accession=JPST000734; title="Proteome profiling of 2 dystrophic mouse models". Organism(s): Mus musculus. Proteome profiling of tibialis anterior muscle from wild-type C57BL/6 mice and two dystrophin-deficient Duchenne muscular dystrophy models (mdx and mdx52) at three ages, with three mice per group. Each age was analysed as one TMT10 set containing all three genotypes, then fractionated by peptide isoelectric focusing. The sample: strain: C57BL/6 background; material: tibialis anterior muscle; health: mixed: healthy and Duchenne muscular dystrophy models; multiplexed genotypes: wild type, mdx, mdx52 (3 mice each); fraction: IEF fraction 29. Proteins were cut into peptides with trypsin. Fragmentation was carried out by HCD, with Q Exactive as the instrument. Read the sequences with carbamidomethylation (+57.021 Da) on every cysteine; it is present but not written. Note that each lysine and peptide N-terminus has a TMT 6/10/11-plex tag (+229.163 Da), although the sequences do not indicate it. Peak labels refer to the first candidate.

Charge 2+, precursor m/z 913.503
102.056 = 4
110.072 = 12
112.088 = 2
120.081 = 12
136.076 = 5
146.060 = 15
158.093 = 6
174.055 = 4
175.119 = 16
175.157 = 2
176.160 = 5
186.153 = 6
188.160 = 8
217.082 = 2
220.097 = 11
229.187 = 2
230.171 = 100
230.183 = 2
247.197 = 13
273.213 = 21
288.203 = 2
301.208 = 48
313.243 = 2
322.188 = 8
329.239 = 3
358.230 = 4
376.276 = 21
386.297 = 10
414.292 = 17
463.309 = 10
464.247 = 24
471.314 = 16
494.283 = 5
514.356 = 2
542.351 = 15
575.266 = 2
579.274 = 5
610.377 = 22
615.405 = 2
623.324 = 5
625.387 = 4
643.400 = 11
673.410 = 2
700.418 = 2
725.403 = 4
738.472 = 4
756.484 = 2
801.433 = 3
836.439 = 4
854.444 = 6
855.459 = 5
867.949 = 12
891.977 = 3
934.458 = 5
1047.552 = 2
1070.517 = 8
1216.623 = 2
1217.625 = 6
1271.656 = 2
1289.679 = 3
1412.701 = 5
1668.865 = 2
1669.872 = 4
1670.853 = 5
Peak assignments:
376.28	y1 +K
463.31	y2 +S
610.38	y3 +F
725.40	y4 +D
854.44	y5 +E
1070.52	y7 +SE
1412.70	y11
301.21	b1 +A
414.29	b2 +I
471.31	b3 +G
542.35	b4 +A
643.40	b5 +T
756.48	b6 +I
1216.62	b10
836.44	y5-18
625.39	b5-18
738.47	b6-18
273.21	a1
386.30	a2
514.36	a4
615.41	a5
217.08	internal SE
102.06	imm. E
120.08	imm. F
230.17	whole tag
Sequence: AIGATISEEDFSK (99%)
PTMs: only the fixed ones | Theoretical neutral mass: 1824.9875 Da | Share of listed intensity explained: 61% | Precursor neutral mass: 1824.991 Da